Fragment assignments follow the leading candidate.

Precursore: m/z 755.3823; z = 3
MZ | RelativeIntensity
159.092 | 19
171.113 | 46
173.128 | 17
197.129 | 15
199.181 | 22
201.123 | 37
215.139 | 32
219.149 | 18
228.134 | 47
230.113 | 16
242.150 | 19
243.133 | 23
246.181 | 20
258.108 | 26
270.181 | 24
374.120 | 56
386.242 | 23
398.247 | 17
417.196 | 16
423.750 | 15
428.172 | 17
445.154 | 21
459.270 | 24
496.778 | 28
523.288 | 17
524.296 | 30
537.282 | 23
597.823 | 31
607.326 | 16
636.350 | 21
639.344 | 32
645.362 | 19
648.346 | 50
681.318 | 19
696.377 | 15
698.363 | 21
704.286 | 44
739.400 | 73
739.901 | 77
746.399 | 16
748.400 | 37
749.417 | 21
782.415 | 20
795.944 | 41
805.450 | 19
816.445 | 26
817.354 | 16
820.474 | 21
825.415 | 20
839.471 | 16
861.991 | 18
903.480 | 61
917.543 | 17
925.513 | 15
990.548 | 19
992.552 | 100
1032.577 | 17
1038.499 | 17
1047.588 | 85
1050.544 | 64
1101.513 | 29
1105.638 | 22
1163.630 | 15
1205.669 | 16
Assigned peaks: [(246.181, "y2 +VK"), (173.128, "y3^2 +V"), (816.445, "y7"), (903.480, "y8 +S"), (1050.544, "y9 +F"), (1163.630, "y10 +I"), (171.113, "b2 +AV"), (270.181, "b3 +V"), (639.344, "b7"), (825.415, "b9 +GE"), (1101.513, "b11 +FE")]
Putative peptide: AVVQPGSGEFEIFSDNELVVK (confident)
PTMs: none | Calculated monoisotopic mass: 2263.1372 Da | Mass error: -5.4 ppm | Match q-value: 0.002 | From protein: Uncharacterized protein (PSYICH_LOCUS14928, A0A9P0GMS7) | Location: 920-940 | Taxon: Psylliodes chrysocephalus | Precursor neutral mass: 2263.125 Da | Termini: one end was not made by the enzyme | Order taken from the database: A1-V2, Q4-S7, G8-E9, F10-E11, D15-L18, V20-K21

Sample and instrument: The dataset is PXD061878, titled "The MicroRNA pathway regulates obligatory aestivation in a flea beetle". The biological source of the sample is Psylliodes chrysocephalus. The sample: material: whole body, adult females (pool of 4). The sample was digested using trypsin. Tandem mass spectra were obtained on Q Exactive by means of HCD fragmentation.